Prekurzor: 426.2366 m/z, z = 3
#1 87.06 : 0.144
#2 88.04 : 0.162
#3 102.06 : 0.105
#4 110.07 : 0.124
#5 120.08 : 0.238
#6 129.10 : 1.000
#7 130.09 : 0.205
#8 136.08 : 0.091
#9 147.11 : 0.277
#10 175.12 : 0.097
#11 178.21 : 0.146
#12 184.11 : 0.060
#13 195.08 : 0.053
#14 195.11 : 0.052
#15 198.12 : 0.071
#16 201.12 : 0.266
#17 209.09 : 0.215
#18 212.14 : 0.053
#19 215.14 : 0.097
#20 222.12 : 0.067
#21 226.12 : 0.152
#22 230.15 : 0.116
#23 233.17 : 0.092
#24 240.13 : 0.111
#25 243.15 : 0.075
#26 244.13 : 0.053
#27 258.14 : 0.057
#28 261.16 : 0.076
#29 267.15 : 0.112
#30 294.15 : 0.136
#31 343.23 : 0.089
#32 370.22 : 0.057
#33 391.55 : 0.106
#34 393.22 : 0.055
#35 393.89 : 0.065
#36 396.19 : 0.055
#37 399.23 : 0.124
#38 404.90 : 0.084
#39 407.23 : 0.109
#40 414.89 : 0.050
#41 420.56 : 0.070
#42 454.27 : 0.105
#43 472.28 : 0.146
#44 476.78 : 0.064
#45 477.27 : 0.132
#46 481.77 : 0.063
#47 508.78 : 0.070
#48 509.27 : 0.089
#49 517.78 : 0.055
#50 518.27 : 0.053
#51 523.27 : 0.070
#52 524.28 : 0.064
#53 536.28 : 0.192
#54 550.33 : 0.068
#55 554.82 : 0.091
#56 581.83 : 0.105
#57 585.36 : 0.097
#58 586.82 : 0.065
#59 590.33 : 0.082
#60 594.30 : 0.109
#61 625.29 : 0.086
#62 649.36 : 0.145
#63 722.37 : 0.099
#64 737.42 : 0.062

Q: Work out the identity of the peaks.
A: 147.11 (y1 +K) | 294.15 (y2 +M(ox)) | 407.23 (y3 +L) | 536.28 (y4 +E) | 649.36 (y5 +L) | 517.78 (y8^2 +QEK) | 581.83 (y9^2 +K) | 243.15 (b2 +NK) | 129.10 (y1-H2O) | 130.09 (y1-NH3) | 230.15 (y2-CH4SO) | 343.23 (y3-CH4SO) | 472.28 (y4-CH4SO) | 518.27 (y4-H2O) | 585.36 (y5-CH4SO) | 508.78 (y8-H2O^2) | 509.27 (y8-NH3^2) | 226.12 (b2-NH3) | 87.06 (a1) | 404.90 (prec-CH4SO^3) | 420.56 (prec-NH3^3) | 102.06 (imm(E))

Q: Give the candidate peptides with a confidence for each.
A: NKQEKLELM(ox)K (confidence 99%)

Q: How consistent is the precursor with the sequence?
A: Error in ppm: +1.8 (calculated m/z 426.2358).

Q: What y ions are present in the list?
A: y1, y2, y3, y4, y5, y8 and y9.